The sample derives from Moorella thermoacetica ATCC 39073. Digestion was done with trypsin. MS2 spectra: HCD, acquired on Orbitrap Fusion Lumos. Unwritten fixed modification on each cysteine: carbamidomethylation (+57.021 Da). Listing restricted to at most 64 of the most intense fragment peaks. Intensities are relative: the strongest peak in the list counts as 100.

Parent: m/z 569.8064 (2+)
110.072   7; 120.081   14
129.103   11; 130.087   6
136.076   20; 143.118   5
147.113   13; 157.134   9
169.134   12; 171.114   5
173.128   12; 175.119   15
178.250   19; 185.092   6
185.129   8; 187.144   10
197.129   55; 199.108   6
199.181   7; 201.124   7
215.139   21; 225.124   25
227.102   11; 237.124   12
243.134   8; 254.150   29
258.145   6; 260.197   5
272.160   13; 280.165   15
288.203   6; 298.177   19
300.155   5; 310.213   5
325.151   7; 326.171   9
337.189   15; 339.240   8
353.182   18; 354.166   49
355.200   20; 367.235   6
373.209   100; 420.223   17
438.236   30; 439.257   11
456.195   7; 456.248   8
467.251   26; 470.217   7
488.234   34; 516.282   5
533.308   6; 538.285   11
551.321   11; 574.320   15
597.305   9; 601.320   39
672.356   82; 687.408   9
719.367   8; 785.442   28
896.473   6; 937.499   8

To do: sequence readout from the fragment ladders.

Precursor record: m/z 569.8064 | charge 2+ | neutral mass 1137.598 Da.

Reading from the C-terminal end, the y series starts at water plus a proton (19.018):
y1 147.113: +128.095 = K
y3 373.209: +226.096 = a gap that fits E + P (order open)
y4 488.234: +115.025 = D
y5 601.320: +113.086 = L/I
y6 672.356: +71.036 = A
y7 785.442: +113.086 = L/I
Gap between the last y ion and the whole peptide (MH+): 353.16 = residues left unassigned

Here is the b series, read from the N-terminus and starting from a proton (1.007):
b 225.124: +224.117 = residues left unassigned
b 354.166: +129.042 = E
b 467.251: +113.085 = L/I
b 538.285: +71.034 = A

From these steps alone: [gap 224.117]ELALD[gap 226.096]K. Mass does not tell L from I, so L stands for either.

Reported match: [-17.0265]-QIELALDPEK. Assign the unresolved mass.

- [-17.0265]-QI: calculated 224.116, observed 224.117
- PE: calculated 226.095, observed 226.096
Calculated mass 1137.592 Da; observed 1137.598 Da.

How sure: very strong
Peak assignments: 129.10 y(1)-H2O | 130.09 y(1)-NH3 | 147.11 y(1) | 157.13 int LA-CO | 185.13 int LA | 197.13 a(2) | 199.11 int PE-CO | 215.14 int IE-CO | 225.12 b(2) | 227.10 int PE | 243.13 int IE | 258.15 y(2)-H2O | 300.16 int ALD | 326.17 a(3) | 354.17 b(3) | 355.20 y(3)-H2O | 373.21 y(3) | 439.26 a(4) | 467.25 b(4) | 488.23 y(4) | 538.29 b(5) | 601.32 y(5) | 672.36 y(6) | 785.44 y(7) | 896.47 y(8)-H2O